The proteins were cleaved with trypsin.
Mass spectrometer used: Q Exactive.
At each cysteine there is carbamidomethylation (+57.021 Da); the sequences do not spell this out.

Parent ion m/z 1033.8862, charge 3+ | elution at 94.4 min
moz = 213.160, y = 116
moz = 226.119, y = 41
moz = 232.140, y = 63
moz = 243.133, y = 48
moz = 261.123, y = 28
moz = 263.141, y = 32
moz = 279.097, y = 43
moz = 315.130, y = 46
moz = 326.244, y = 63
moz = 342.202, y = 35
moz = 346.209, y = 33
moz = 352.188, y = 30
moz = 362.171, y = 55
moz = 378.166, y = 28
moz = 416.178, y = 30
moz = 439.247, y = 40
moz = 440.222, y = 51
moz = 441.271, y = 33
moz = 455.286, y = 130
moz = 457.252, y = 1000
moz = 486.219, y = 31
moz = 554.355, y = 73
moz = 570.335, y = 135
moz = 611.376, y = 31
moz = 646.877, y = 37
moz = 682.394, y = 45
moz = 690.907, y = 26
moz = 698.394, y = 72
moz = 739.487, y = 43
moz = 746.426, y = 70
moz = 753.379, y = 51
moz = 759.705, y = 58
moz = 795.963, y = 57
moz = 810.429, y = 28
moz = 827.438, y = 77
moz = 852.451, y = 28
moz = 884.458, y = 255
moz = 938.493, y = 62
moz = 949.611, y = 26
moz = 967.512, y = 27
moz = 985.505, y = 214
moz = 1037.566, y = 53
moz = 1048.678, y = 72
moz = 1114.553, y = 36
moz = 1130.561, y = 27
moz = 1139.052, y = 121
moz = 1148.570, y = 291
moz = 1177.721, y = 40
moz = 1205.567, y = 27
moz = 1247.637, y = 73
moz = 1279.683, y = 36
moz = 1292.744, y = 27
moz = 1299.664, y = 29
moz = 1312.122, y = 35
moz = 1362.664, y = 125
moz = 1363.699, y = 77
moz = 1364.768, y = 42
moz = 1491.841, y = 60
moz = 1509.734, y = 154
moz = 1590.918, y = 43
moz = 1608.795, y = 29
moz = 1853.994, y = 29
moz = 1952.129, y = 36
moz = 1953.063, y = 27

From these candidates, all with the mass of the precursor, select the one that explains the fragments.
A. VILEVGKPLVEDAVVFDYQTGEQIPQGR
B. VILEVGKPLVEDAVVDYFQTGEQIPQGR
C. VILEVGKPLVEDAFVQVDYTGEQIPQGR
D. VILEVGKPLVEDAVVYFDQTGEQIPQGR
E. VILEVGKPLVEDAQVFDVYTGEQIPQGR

E.

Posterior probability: 0.99
Marked peaks:
y4	457.25
y10	1148.57
y8	884.46
y9	985.51
y13	1509.73
y5	570.34
b4	455.29
y12	1362.66
b2	213.16
y7	827.44
y11	1247.64
b5	554.36
y6	698.39
b10	1048.68
b14(2+)	746.43
y2	232.14
b3	326.24
b14	1491.84
b15(2+)	795.96
int(VFD)	362.17
y4-17	440.22
int(LE)	243.13
int(DAQ)	315.13
b13(2+)	682.39
b15	1590.92
int(PQ)	226.12
b11	1177.72
b12(2+)	646.88
int(LEV)	342.20
int(VY)	263.14
b6	611.38
int(TGEQ)	416.18
y14	1608.80
int(DVY)	378.17
y10-18	1130.56
b12	1292.74
b9	949.61